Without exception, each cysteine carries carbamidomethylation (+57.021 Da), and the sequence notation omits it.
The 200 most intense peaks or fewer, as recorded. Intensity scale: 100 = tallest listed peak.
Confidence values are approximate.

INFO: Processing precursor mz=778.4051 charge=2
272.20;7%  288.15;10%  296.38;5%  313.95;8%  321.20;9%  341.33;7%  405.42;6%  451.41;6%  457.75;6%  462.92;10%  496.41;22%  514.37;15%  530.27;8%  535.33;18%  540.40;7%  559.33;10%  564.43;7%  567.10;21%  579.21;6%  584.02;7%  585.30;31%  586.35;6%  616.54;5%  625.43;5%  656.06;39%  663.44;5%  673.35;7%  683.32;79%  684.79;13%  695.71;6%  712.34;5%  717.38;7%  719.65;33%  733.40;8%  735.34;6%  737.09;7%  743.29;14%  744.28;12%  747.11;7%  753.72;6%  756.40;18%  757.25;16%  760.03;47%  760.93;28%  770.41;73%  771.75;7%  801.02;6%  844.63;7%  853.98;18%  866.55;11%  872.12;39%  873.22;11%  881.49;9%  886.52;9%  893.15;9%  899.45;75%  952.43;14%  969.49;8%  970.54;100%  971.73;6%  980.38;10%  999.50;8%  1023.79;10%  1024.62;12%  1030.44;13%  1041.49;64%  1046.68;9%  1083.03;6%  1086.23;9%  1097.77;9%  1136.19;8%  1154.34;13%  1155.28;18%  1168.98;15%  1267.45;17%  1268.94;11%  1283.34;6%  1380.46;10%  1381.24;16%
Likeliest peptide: SGGAAGGGAAVGRGAAVGGR - 98%
PTMs: none
Chemical formula: C61H106N26O22
Precursor mass error: -1.2 ppm
Share of listed intensity explained: 26%
Bonds covered: 8 of 19
Source protein: Uncharacterized protein (OJ1323_A06.25, Q6ZFV8)
Residues the ladder does not order: S1-G8, A15-V17, G18-R20
Ion assignments:
  970.54 y11
  899.45 y10
  1041.49 y12
  756.40 b11
  1267.45 b17
  743.29 y8
  952.43 b13-17 or y11-18
  969.49 b13
  530.27 y6
  971.73 y11 iso1

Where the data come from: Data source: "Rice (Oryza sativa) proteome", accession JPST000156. Sample species: Oryza sativa. Experimental condition: material: undifferentiated cultured cells; extract: tryptic digest; fraction: IEF fraction 1. The digestion used trypsin. Instrument | LTQ Orbitrap. Low-resolution MS/MS; allow 0.5 m/z on fragment masses.